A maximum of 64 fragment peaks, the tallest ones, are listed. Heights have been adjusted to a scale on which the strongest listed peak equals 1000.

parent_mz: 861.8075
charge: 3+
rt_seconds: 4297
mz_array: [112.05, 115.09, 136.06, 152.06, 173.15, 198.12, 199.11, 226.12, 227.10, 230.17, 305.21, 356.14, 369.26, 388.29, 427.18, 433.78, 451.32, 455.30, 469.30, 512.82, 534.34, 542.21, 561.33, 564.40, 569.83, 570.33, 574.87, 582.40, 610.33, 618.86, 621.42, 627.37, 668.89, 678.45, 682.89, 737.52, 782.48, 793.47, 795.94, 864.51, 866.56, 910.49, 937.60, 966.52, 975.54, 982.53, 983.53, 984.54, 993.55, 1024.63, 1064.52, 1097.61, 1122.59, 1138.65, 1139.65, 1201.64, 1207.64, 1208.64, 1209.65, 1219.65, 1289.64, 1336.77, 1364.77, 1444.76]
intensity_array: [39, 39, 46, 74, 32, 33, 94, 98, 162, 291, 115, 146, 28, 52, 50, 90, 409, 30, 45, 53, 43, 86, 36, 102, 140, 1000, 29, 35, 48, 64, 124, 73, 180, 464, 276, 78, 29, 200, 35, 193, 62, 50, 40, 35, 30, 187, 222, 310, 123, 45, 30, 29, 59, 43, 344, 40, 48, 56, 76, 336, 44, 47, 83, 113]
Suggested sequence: [+304.2071]-K[+304.2071]EASDPQPEEADGGLK[+304.2071] (confidence 99%)
PTMs: a TMTpro tag on the N-terminus, a TMTpro tag on K1 and a TMTpro tag on K16
Elemental formula: C93[13C]21H186N22[15N]6O38
Monoisotopic mass: 2582.4009 Da
Mass error: -0.1 ppm
Matched intensity: 70%
Backbone bonds with an ion: 15 of 15
Protein's organism: Homo sapiens
Measured neutral mass: 2582.401 Da
Order not fixed by the main ion series: none
Fragment assignments: 570.33 is b5^2; 678.45 is y4; 451.32 is y1; 1139.65 is b5; 1219.65 is y9; 682.89 is b7^2; 793.47 is y5; 864.51 is y6; 227.10 is internal PE; 356.14 is internal PEE; 621.42 is y3; 993.55 is y7; 305.21 is whole tag; 1444.76 is y11; 564.40 is y2; 226.12 is internal PQ; 199.11 is internal PE-CO; 433.78 is b2^2; 542.21 is internal PEEAD; 1364.77 is b7; 737.52 is b1; 618.86 is b6^2; 866.56 is b2; 1122.59 is y8; 512.82 is b4^2; 427.18 is internal PEEA; 610.33 is y9^2; 1336.77 is a7; 1024.63 is b4; 469.30 is b3^2; 937.60 is b3; 1201.64 is y9-H2O; 561.33 is b5-H2O^2; 795.94 is b9^2; 198.12 is internal PQ-CO; 975.54 is y7-H2O; 369.26 is b1^2

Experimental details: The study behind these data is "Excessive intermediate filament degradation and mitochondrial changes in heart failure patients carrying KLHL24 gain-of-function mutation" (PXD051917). Sample source (organism): Homo sapiens. Proteins were subjected to digestion with trypsin. Setup: Orbitrap Exploris 480, HCD.